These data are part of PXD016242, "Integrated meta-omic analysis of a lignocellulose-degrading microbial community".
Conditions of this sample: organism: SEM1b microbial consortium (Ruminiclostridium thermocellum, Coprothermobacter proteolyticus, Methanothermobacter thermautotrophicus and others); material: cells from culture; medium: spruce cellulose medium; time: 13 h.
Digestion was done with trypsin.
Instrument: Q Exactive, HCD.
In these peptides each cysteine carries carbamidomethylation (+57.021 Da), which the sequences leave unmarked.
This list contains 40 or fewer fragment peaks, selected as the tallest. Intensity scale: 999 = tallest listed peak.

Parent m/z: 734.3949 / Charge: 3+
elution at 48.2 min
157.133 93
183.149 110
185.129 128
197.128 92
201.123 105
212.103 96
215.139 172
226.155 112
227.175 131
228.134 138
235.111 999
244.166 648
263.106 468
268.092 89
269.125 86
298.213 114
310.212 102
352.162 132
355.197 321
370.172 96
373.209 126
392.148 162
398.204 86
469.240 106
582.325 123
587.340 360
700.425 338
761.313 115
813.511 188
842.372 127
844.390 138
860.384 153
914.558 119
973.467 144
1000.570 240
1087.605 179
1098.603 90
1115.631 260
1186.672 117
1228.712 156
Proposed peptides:
  M[Dioxidation]VEPNGTVILNSTLITLEPK 0.85
Theoretical neutral mass: 2200.1661 Da
Error: -1.5 ppm
Explained intensity: 80%
Bonds covered: 12 of 19
Protein match: Ketoisovalerate oxidoreductase subunit VorA (VOR) (2-oxoisovalerate oxidoreductase alpha chain) (2-oxoisovalerateferredoxin reductase subunit alpha) (COPRO5265_0787, B5Y8N7)
Protein positions: 84-103
Organism: Coprothermobacter proteolyticus
Precursor neutral mass: 2200.163 Da
Residues whose order the peaks leave open: M1-V2, P4-T7, N11-S12, T16-L17, P19-K20
Ion assignments:
157.133 93 = ?
183.149 110 = ?
185.129 128 = ?
197.128 92 = int. TL-H2O
201.123 105 = int. TV
212.103 96 = int. PN
215.139 172 = int. TL
226.155 112 = y2-H2O
227.175 131 = int. IL
228.134 138 = int. LN
235.111 999 = a2
244.166 648 = y2
263.106 468 = b2
268.092 89 = ?
269.125 86 = int. PNG
298.213 114 = ?
310.212 102 = ?
352.162 132 = ?
355.197 321 = y3-H2O
370.172 96 = int. PNGT
373.209 126 = y3
392.148 162 = b3
398.204 86 = ?
469.240 106 = int. PNGTV
582.325 123 = int. PNGTVI
587.340 360 = y5
700.425 338 = y6
761.313 115 = b7
813.511 188 = y7
842.372 127 = b8-H2O
844.390 138 = ?
860.384 153 = b8
914.558 119 = y8
973.467 144 = b9
1000.570 240 = ?
1087.605 179 = ?
1098.603 90 = y10-NH3
1115.631 260 = y10
1186.672 117 = ?
1228.712 156 = y11